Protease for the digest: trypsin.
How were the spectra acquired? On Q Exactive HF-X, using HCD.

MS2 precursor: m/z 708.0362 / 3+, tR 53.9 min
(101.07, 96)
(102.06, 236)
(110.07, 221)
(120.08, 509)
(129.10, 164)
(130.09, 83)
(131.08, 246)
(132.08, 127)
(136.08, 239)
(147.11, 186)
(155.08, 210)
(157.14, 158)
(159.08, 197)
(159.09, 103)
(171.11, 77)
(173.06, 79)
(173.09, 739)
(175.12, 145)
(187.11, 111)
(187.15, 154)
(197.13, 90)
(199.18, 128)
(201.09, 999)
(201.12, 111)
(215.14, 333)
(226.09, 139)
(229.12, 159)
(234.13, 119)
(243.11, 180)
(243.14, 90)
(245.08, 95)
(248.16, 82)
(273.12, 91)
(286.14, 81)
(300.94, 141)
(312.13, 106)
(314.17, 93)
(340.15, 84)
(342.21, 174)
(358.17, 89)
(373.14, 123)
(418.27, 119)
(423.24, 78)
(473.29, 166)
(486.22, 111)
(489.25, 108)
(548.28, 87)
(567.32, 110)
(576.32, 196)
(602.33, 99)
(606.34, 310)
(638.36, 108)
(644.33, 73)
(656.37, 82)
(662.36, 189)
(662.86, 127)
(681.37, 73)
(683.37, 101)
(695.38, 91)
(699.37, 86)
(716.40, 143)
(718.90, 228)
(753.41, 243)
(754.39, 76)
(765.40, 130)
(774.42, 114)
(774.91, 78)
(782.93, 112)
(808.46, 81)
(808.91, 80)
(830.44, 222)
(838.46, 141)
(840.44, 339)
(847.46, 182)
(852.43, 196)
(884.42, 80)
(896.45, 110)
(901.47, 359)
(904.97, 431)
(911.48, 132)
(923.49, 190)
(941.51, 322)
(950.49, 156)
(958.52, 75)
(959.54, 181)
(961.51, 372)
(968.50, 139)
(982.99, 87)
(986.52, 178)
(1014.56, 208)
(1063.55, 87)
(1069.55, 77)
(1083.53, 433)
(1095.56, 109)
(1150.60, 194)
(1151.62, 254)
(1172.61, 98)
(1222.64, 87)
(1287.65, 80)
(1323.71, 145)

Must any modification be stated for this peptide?
None.

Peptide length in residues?
The peptide has 19 residues.

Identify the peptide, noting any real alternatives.
1) AELDEQITAHLANGWAINR (confident, 99%)

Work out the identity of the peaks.
101.07 Q immonium, 102.06 E immonium, 110.07 H immonium, 159.09 W immonium, 173.09 a2, 175.12 y1, 201.09 b2, 243.11 internal ANG, 314.17 b3, 340.15 internal ELD-18, 358.17 internal ELD, 373.14 internal DEQ, 423.24 internal ITAH, 473.29 y4, 576.32 y10(2+), 662.36 y12(2+), 699.37 y6-17, 716.40 y6, 718.90 y13(2+), 774.42 y14-17(2+), 782.93 y14(2+), 830.44 y7, 847.46 y15(2+), 896.45 y16-17(2+), 901.47 y8, 904.97 y16(2+), 961.51 y17(2+), 1014.56 y9, 1151.62 y10, 1222.64 y11, 1323.71 y12

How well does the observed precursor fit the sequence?
The m/z calculates to 708.0274, so the error is +12.5 ppm.

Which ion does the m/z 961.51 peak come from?
That's y17(2+) at m/z 961.51, in other words the last 17 residues (LDEQITAHLANGWAINR), charge 2+.

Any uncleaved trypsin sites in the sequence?
It has none.